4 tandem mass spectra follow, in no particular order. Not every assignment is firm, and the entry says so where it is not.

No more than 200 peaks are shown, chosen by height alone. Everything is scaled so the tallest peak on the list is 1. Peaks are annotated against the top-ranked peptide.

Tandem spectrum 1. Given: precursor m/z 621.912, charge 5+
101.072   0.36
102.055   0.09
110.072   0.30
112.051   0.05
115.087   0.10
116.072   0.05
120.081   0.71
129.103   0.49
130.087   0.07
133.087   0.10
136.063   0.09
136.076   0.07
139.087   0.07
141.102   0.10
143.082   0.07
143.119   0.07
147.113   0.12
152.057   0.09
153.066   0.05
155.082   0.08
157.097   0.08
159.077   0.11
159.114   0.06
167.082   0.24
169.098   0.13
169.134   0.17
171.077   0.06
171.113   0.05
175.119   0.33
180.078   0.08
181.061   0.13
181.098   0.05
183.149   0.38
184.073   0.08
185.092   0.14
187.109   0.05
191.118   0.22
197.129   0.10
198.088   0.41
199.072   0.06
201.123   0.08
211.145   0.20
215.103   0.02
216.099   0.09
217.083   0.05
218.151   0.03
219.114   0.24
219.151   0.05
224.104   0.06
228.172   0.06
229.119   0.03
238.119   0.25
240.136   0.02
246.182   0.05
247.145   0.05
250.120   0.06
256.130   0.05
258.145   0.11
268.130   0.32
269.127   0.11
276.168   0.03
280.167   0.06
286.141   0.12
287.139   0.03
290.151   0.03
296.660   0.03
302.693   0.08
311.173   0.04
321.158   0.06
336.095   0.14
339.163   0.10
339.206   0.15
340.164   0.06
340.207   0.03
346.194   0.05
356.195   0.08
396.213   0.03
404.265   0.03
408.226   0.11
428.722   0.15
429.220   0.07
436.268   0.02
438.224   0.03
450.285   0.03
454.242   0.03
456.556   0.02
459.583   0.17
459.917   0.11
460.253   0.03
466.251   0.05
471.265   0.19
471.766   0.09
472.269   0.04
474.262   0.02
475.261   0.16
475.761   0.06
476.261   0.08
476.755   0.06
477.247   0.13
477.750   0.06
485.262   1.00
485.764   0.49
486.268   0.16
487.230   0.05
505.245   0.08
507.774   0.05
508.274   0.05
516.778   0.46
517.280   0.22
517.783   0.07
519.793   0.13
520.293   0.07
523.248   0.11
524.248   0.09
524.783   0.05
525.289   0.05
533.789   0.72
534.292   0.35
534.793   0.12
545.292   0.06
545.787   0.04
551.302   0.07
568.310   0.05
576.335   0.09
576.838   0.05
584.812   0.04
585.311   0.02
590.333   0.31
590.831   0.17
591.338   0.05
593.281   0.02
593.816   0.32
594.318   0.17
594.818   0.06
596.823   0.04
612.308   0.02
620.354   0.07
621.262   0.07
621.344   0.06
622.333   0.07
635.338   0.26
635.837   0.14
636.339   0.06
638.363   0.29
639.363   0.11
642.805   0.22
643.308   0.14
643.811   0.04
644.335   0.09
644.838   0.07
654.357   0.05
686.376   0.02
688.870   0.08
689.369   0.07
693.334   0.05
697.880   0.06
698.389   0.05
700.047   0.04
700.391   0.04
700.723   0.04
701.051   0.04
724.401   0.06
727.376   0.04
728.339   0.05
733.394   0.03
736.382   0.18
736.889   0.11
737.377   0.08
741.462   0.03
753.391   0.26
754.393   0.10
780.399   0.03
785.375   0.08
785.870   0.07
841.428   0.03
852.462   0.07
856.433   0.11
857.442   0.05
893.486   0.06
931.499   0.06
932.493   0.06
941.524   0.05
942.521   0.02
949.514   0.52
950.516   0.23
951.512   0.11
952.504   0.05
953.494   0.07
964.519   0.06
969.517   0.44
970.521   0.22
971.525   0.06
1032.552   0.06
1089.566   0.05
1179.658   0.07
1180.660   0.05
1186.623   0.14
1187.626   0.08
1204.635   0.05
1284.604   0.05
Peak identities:
y1 175.119
y3 450.285
y4++ 276.168
y5 638.363
y6 753.391
y7 852.462
y8 949.514
y8++ 475.261
y11 1284.604
y11++ 642.805
y12++ 693.334
y14++ 785.375
b4 436.268
b8 856.433
b8++ 428.722
b9 969.517
b9++ 485.262
b10++ 533.789
b10+++ 356.195
b11 1179.658
b11++ 590.333
b12++ 654.357
b13++ 697.880
b14++ 733.394
b16+++ 545.292
y5-NH3++ 311.173
y8-H2O 931.499
y8-NH3 932.493
y8-H2O++ 466.251
y9-H3PO4 1032.552
y9-H3PO4++ 516.778
y10-H3PO4 1089.566
y11-H3PO4 1186.623
y11-H3PO4++ 593.816
y12-H3PO4++ 644.335
y13-NH3++ 728.339
y14-H3PO4++ 736.382
b3-H2O++ 141.102
b9-NH3++ 476.755
b10-H2O++ 524.783
b13-H2O++ 688.870
a9 941.524
internal AA-CO 115.087
internal AA 143.082
internal LG-CO 143.119
internal PG 155.082
internal PS-CO 157.097
internal SA 159.077
internal PS-H2O 167.082
internal AP 169.098
internal PV-CO 169.134
internal LG 171.113
internal LP-CO 183.149
internal PS 185.092
internal VD-CO 187.109
internal PV 197.129
internal QS-H2O 198.088
internal SE-H2O 199.072
internal LP 211.145
internal VD 215.103
internal QS 216.099
internal SE 217.083
internal APS-H2O 238.119
internal AAP 240.136
internal APS 256.130
internal PST-H2O 268.130
internal PST 286.141
internal PGT(ph) 336.095
internal PIQ 339.206
internal PIQSAA 568.310
Imm-Q 101.072
Imm-E 102.055
Imm-H 110.072
Imm-F 120.081
internal PIQ iso1 340.207
b8++ iso1 429.220
y8++ iso1 475.761
b9++ iso1 485.764
b9++ iso2 486.268
y9-H3PO4++ iso1 517.280
y9-H3PO4++ iso2 517.783
b10-H2O++ iso1 525.289
b10++ iso1 534.292
b10++ iso2 534.793
b11++ iso1 590.831
b11++ iso2 591.338
y11-H3PO4++ iso1 594.318
y11-H3PO4++ iso2 594.818
y5 iso1 639.363
y11++ iso1 643.308
y11++ iso2 643.811
y12-H3PO4++ iso1 644.838
b13-H2O++ iso1 689.369
y14-H3PO4++ iso1 736.889
y6 iso1 754.393
y14++ iso1 785.870
b8 iso1 857.442
a9 iso1 942.521
y8 iso1 950.516
y8 iso2 951.512
b9 iso1 970.521
b9 iso2 971.525
b11 iso1 1180.660
y11-H3PO4 iso1 1187.626
ID: KLGHSEFGLPIQSAAPSTPGT(ph)PVDSTFKR, probability 0.99
Modifications: phosphorylation on T21; Calculated mass: 3104.5332 Da; Matched intensity: 69%; Protein's organism: Neurospora crassa

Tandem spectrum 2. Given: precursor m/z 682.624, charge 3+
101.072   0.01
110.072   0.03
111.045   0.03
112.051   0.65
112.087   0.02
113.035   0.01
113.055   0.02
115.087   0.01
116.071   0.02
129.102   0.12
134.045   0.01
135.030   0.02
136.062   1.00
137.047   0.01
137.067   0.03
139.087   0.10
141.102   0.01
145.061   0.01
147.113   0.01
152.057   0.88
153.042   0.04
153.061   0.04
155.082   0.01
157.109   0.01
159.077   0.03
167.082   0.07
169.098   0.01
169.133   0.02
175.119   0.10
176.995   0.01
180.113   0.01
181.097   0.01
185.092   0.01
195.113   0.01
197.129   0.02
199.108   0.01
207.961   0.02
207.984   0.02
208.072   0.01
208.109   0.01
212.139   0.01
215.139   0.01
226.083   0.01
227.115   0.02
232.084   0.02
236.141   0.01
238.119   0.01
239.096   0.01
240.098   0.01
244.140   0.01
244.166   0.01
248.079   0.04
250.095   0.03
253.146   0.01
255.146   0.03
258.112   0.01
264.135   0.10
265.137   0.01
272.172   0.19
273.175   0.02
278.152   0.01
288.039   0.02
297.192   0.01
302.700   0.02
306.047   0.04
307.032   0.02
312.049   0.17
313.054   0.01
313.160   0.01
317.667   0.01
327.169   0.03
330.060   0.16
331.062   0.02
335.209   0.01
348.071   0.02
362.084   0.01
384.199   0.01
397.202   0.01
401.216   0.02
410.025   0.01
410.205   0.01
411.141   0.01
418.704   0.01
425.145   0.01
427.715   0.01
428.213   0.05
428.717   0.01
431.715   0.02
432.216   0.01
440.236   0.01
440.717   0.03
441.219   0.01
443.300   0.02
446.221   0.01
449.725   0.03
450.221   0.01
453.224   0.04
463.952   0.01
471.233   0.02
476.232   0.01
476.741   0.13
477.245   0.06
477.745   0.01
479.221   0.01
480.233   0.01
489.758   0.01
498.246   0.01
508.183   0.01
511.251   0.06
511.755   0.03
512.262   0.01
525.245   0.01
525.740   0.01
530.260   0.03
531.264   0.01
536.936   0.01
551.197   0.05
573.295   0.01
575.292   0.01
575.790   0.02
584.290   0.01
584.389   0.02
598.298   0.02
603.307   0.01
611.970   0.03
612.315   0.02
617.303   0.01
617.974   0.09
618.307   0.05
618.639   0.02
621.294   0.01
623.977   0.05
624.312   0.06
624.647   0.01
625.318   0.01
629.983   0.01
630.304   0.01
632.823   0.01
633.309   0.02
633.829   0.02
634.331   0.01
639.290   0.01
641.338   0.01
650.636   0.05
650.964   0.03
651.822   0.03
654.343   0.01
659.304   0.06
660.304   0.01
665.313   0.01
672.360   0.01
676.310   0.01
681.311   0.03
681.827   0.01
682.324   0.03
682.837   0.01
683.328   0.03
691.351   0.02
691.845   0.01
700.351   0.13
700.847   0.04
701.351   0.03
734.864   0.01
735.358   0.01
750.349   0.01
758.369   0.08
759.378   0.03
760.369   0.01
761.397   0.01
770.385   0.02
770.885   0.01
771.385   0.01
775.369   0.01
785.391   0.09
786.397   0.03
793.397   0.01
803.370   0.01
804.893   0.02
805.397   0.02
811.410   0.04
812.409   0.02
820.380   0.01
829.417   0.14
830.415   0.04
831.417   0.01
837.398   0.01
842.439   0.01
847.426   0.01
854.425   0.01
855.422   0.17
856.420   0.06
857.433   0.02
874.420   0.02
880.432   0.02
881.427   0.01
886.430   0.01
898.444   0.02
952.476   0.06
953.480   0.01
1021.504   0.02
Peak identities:
y1 175.119
y2 272.172
y3 401.216
y4 530.260
y5 659.304
y6 758.369
y7 855.422
y7++ 428.213
y8 952.476
y8++ 476.741
y1-H2O 157.109
y2-NH3 255.146
y9-H3PO4 1021.504
y9-H3PO4++ 511.251
b3-H3PO4 258.112
b8-H3PO4 829.417
Imm-R-NH3 112.087
y2 iso1 273.175
y7++ iso1 428.717
y8++ iso1 477.245
y8++ iso2 477.745
y9-H3PO4++ iso1 511.755
y4 iso1 531.264
y5 iso1 660.304
y6 iso1 759.378
b8-H3PO4 iso1 830.415
b8-H3PO4 iso2 831.417
y7 iso1 856.420
y8 iso1 953.480
ID: S(ph)TSREGTKS(ph)PPVEEEPR, probability 0.65 or STS(ph)REGTKS(ph)PPVEEEPR, probability 0.15 or STSREGT(ph)KS(ph)PPVEEEPR, probability 0.10 or ST(ph)SREGTKS(ph)PPVEEEPR, probability 0.10
Protein's organism: Neurospora crassa

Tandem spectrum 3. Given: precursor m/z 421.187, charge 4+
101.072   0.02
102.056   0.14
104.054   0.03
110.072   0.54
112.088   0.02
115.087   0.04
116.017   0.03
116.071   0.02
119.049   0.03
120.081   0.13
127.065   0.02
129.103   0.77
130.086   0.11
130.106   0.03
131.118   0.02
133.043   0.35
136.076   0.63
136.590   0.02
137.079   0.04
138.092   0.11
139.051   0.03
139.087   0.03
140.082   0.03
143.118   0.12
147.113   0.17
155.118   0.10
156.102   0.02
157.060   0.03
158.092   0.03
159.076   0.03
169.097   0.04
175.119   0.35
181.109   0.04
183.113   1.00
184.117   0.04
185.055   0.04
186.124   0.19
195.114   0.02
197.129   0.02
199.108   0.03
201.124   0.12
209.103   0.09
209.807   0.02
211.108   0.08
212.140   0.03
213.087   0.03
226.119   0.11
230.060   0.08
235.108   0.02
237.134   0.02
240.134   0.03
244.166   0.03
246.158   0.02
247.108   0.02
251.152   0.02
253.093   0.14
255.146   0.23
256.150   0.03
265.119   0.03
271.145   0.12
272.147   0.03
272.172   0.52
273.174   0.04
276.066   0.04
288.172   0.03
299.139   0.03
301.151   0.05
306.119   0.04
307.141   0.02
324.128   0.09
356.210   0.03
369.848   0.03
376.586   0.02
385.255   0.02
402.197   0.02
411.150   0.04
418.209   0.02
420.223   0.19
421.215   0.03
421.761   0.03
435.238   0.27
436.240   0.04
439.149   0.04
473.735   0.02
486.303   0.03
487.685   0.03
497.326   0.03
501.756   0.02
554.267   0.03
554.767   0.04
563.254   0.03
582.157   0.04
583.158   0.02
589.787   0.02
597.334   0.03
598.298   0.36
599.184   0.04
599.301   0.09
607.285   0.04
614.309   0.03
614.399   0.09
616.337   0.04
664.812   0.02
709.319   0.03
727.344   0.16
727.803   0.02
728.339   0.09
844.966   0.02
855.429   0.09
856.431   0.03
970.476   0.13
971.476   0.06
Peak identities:
y1 175.119
y2 272.172
y2++ 136.590
y3 435.238
y4 598.298
y5 727.344
y6 855.429
y7 970.476
y8++ 554.267
y8+++ 369.848
y9++ 589.787
y1-NH3 158.092
y2-NH3 255.146
y3-NH3 418.209
b2-H2O 211.108
a1 102.056
a2 201.124
internal AH-CO 181.109
internal AH 209.103
internal HD 253.093
internal C(cam)D 276.066
Imm-H 110.072
Imm-R-NH3 112.088
Imm-C(cam) 133.043
Imm-Y 136.076
Imm-Y iso1 137.079
y2-NH3 iso1 256.150
y2 iso1 273.174
y3 iso1 436.240
y8++ iso1 554.767
y4 iso1 599.301
y6 iso1 856.431
y7 iso1 971.476
ID: EVC(cam)DAHDKEYYPR, probability 0.99
Modifications: carbamidomethylation on C3; Calculated mass: 1680.7202 Da; Matched intensity: 48%; Protein's organism: Neurospora crassa

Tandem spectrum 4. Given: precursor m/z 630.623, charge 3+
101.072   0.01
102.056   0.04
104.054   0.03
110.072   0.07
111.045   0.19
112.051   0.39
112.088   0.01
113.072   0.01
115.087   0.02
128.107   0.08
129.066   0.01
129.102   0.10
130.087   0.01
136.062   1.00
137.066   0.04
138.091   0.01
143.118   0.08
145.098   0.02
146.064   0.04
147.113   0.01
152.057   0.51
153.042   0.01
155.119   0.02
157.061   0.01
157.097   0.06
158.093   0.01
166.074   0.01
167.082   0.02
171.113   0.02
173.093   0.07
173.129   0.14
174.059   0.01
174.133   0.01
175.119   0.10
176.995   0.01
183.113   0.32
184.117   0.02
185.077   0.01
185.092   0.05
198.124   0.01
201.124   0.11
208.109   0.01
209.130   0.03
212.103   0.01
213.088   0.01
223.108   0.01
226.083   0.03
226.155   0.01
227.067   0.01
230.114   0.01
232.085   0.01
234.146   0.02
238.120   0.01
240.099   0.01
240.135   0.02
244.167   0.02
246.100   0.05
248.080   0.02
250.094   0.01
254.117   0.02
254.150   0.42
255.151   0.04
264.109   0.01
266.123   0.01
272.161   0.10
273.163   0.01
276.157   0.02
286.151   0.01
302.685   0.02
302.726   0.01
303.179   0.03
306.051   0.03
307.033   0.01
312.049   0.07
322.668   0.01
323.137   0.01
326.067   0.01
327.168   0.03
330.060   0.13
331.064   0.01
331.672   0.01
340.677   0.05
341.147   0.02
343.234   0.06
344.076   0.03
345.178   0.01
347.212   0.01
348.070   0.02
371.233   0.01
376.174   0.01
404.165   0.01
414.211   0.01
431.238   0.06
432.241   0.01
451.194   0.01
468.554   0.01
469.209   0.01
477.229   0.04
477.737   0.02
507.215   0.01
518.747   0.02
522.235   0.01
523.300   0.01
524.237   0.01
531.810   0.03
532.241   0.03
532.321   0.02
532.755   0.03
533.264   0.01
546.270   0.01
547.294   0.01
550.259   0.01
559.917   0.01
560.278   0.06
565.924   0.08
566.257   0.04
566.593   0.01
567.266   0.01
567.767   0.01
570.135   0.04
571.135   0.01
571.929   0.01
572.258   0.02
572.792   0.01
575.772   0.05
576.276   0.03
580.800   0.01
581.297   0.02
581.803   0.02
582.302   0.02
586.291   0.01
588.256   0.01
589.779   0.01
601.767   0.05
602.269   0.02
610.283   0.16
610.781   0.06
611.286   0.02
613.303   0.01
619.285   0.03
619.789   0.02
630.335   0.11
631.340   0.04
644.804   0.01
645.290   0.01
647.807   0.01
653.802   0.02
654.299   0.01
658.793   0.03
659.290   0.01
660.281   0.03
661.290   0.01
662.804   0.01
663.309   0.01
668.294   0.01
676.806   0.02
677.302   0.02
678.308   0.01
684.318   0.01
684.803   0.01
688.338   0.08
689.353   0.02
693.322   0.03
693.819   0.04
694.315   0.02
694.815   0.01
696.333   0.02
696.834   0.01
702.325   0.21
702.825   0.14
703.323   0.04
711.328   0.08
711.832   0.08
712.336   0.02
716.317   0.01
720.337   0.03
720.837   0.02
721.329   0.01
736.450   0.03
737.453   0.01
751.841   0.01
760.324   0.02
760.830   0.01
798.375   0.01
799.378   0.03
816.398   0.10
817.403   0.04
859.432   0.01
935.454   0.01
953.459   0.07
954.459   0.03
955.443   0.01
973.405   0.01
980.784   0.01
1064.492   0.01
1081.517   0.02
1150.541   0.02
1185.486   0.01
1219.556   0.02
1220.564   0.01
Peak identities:
y1 175.119
y2 303.179
y3 431.238
y4 560.278
y5 688.338
y6 816.398
y7 953.459
y7++ 477.229
y8 1081.517
y12++ 760.324
b2 201.124
b3 272.161
b4 371.233
b11++ 601.767
y1-NH3 158.093
y2-NH3 286.151
y3-NH3 414.211
y6-NH3 799.378
y7-H2O 935.454
y8-NH3 1064.492
y8-NH3++ 532.755
y9-H3PO4 1150.541
y9-H3PO4++ 575.772
y10-H3PO4++ 619.285
y11-H3PO4++ 662.804
y12-H3PO4++ 711.328
b2-H2O 183.113
b3-H2O 254.150
b11-NH3 1185.486
a2 173.129
a3 244.167
a4 343.234
Imm-Q 101.072
Imm-E 102.056
Imm-H 110.072
Imm-R-NH3 112.088
a2 iso1 174.133
b2-H2O iso1 184.117
b3-H2O iso1 255.151
b3 iso1 273.163
y3 iso1 432.241
y9-H3PO4++ iso1 576.276
b11++ iso1 602.269
y10-H3PO4++ iso1 619.789
y11-H3PO4++ iso1 663.309
y12-H3PO4++ iso1 711.832
y12-H3PO4++ iso2 712.336
y12++ iso1 760.830
y6 iso1 817.403
y7 iso1 954.459
ID: VTAVPSSS(ph)QHQQEQQR, probability 0.90
Modifications: phosphorylation on S8; Calculated mass: 1888.8429 Da; Matched intensity: 32%; Protein's organism: Neurospora crassa

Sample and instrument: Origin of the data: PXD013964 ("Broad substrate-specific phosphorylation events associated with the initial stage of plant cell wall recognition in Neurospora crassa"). Sampled organism(s): Neurospora crassa. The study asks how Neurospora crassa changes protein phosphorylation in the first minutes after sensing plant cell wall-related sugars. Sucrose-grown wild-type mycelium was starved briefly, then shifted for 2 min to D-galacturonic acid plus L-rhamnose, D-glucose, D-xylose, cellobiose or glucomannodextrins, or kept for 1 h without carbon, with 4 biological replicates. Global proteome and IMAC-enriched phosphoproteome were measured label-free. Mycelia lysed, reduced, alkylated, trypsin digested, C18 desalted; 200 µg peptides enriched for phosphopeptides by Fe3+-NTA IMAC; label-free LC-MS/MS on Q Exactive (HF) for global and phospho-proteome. Digestion of the proteins employed trypsin.